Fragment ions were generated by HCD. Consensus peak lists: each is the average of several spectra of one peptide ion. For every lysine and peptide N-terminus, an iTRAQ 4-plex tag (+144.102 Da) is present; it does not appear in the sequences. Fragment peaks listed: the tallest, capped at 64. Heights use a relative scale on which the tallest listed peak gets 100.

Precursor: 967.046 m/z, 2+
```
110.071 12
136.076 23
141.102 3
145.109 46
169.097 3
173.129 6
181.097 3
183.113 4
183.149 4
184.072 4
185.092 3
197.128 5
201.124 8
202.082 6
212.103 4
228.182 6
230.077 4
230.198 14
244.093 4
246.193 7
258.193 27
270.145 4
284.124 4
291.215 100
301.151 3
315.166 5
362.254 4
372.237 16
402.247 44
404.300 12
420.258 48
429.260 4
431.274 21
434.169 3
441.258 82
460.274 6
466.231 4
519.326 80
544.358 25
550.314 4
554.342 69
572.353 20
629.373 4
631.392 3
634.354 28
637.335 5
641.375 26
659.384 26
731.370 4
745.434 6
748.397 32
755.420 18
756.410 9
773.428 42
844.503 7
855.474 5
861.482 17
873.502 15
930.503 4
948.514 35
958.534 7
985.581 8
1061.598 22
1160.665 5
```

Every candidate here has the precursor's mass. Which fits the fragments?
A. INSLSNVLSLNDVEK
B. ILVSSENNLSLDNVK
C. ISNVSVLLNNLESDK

A

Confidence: confident
Assignments: 145.109 -> cleaved tag, 173.129 -> internal-SL-CO, 183.113 -> internal-SL-H2O, 184.072 -> internal-NS-H2O, 201.124 -> internal-SL, 202.082 -> internal-NS, 230.077 -> internal-ND, 230.198 -> a1, 258.193 -> b1, 291.215 -> y1, 301.151 -> internal-SNV, 315.166 -> internal-NSL, 372.237 -> b2, 402.247 -> y2-H2O, 420.258 -> y2, 431.274 -> a3, 441.258 -> b3-H2O, 519.326 -> y3, 544.358 -> a4, 554.342 -> b4-H2O, 572.353 -> b4, 631.392 -> a5, 634.354 -> y4, 641.375 -> b5-H2O, 659.384 -> b5, 731.370 -> y5-NH3, 745.434 -> a6, 748.397 -> y5, 755.420 -> b6-H2O, 756.410 -> b6-H2O 13C, 773.428 -> b6, 855.474 -> b7-NH3, 861.482 -> y6, 930.503 -> y7-H2O, 948.514 -> y7, 958.534 -> parent-NH3²⁺, 985.581 -> b8, 1061.598 -> y8, 1160.665 -> y9